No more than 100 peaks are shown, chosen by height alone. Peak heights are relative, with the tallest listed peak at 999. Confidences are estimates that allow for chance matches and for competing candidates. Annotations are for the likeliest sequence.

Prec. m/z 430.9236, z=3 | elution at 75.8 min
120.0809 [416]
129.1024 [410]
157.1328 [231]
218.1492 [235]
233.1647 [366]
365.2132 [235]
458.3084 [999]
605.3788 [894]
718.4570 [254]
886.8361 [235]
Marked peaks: imm F 120.0809, y1-H2O 129.1024, y2 218.1492, y3 365.2132
Best match: IKVFPNNLFAK
Estimated confidence: about even, 60%
Lower-ranked matches: anything else - about even, 40%
Neutral mass: 1289.749 Da

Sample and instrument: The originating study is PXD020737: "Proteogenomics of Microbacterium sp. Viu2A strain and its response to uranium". Biological source: Microbacterium sp. The sample: strain: Viu2A. Digestion protease: trypsin. The measurements were made on Q Exactive HF.